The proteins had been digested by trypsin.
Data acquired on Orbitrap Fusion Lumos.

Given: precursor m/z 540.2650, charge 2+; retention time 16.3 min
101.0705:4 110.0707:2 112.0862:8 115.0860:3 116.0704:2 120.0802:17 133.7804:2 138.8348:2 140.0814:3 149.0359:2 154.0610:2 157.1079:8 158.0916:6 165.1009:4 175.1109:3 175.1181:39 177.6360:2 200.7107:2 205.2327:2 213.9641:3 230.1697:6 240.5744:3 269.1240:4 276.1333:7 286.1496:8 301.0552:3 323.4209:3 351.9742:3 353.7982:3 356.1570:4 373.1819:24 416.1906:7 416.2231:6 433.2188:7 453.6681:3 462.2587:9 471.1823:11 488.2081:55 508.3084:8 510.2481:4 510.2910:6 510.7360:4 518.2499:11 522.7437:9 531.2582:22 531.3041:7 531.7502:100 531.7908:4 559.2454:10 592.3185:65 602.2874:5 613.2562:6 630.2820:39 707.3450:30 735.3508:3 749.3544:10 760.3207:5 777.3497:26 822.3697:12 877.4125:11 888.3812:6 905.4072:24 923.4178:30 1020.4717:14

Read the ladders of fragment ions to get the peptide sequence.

From precursor m/z 540.2650 and charge 2+, the neutral mass comes to 1078.515 Da.

Beginning at water plus a proton (19.018), read the y ions from the C-terminus:
y1 175.1181: +156.1003 = R
y? 592.3185: +417.2004 = a gap (residues unknown)
y? 707.3450: +115.0265 = D
y? 822.3697: +115.0247 = D
y? 923.4178: +101.0481 = T
Final y -> MH+: 156.10 = R

Start at 1.007 (a proton) and follow the b series from the N-terminus:
b? 373.1819: +372.1746 = maybe W + W
b? 488.2081: +115.0262 = D
b? 559.2454: +71.0373 = A
b? 630.2820: +71.0366 = A
b? 777.3497: +147.0677 = F
b? 905.4072: +128.0575 = Q
Subtract the last b ion from the whole peptide (MH+, less water): 156.10 = R

The match is the peptide RTDDAAFQR. Its calculated mass is 1078.516 Da.

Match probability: 99%
Explained peaks:
- 531.7502: precursor-NH3++
- 592.3185: y5
- 488.2081: b4
- 175.1181: y1
- 630.2820: b6
- 923.4178: y8
- 707.3450: y6
- 777.3497: b7
- 905.4072: b8
- 373.1819: b3
- 531.2582: precursor-H2O++
- 120.0802: Imm-F
- 822.3697: y7
- 877.4125: a8
- 471.1823: b4-NH3
- 749.3544: a7
- 559.2454: b5
- 286.1496: y2-NH3
- 157.1079: y1-H2O
- 112.0862: Imm-R-NH3
- 433.2188: y3-NH3
- 276.1333: FQ internal
- 613.2562: b6-NH3
- 158.0916: y1-NH3
- 888.3812: b8-NH3
- 602.2874: a6
- 760.3207: b7-NH3
- 101.0705: Imm-Q
- 356.1570: b3-NH3